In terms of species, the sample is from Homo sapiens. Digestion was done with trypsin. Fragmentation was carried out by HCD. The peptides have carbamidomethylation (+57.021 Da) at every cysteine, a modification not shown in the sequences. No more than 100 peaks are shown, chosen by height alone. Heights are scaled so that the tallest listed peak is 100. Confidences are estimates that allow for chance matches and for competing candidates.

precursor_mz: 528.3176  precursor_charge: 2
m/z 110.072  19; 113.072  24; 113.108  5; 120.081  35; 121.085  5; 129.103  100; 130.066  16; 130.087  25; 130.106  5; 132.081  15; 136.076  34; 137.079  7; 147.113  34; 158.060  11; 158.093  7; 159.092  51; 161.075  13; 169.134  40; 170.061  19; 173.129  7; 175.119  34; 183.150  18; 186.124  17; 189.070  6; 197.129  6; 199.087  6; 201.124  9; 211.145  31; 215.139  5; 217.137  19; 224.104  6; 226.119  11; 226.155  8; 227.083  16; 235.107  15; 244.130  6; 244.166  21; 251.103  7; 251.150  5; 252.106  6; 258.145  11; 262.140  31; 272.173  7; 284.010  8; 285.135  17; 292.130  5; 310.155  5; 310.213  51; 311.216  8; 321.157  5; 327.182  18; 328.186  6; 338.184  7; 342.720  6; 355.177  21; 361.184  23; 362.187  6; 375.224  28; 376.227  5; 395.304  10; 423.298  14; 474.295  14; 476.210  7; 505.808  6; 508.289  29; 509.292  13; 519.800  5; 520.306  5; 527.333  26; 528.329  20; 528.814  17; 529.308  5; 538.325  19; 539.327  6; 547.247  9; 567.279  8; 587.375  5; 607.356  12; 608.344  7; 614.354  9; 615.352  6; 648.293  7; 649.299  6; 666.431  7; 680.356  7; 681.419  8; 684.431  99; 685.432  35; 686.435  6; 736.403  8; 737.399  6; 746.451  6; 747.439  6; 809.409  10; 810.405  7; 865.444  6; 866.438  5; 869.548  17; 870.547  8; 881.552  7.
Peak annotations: y(1) +K = 147.113, y(2) +D = 262.140, y(3) +I = 375.224, y(4) +V = 474.295, y(5) +L = 587.375, y(6) +P = 684.431, y(6) 2+ = 342.720, y(8) +GK = 869.548, y(1)-H2O = 129.103, y(1)-NH3 = 130.087, y(2)-H2O = 244.130, b(3)-NH3 = 355.177, precursor-NH3 2+ = 519.800, int PLV = 310.213, int VID = 328.186, int PLVI = 423.298, int PLVID = 538.325, imm W = 159.092, y(1)-H2O 13C = 130.106, int PLV 13C = 311.216, y(3) 13C = 376.227, precursor-NH3 2+ 13C = 520.306, int PLVID 13C = 539.327, y(6) 13C = 685.432, y(6) 13C2 = 686.435, y(8) 13C = 870.547
Best match: WGKPLVIDK, 0.99
Mods: none | Elemental formula: C51H82N12O12 | Error: +3.0 ppm | Share of listed intensity explained: 40% | Bond coverage: 7 of 8 | Taxon: Homo sapiens | Neutral mass: 1054.621 Da | Order not shown by the fragments: G2-K3